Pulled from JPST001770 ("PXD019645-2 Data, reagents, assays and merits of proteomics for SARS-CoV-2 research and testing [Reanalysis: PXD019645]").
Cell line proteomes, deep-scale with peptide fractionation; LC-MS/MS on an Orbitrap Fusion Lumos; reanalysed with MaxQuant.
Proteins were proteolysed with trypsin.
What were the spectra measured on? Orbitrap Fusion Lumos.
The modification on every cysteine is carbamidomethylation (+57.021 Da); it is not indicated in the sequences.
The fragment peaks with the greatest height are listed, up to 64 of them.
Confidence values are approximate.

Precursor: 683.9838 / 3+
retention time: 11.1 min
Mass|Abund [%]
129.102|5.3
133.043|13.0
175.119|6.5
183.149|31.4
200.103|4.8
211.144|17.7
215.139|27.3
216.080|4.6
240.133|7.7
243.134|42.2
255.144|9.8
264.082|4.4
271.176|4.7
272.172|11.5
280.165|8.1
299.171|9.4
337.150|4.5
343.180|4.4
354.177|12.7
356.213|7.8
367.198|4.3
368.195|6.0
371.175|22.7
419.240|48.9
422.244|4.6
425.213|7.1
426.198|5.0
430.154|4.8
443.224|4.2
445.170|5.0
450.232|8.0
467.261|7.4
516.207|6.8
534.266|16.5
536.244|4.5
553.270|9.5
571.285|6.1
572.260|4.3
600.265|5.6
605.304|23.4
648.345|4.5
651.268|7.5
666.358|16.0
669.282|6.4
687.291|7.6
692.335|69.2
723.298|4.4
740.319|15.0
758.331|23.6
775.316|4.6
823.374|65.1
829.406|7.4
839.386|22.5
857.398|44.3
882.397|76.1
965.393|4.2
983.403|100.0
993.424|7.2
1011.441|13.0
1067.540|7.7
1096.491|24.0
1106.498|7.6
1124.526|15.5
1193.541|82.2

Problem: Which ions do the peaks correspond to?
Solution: 983.403 -> y8 | 1193.541 -> y10 | 692.335 -> y6 | 823.374 -> y7 | 419.240 -> y3 | 857.398 -> b8 | 183.149 -> int PL-CO | 1096.491 -> y9 | 758.331 -> b7 | 605.304 -> y5 | 371.175 -> int PLC | 839.386 -> b8-H2O | 211.144 -> int PL | 534.266 -> y4 | 740.319 -> b7-H2O | 133.043 -> C(cam) immonium | 272.172 -> y2 | 255.144 -> y2-NH3 | 240.133 -> b2-H2O | 1067.540 -> b10 | 687.291 -> b6 | 829.406 -> a8 | 425.213 -> b4-H2O | 175.119 -> y1 | 669.282 -> b6-H2O | 426.198 -> b4-NH3 | 430.154 -> int ANED | 572.260 -> b5 | 443.224 -> b4 | 965.393 -> y8-H2O

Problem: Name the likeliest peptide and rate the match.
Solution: EKANEDAVPLCMSADFPR (99%)

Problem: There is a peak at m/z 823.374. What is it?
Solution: Ion: y7. m/z: 823.374. Corresponds to the last 7 residues (MSADFPR), charge 1+.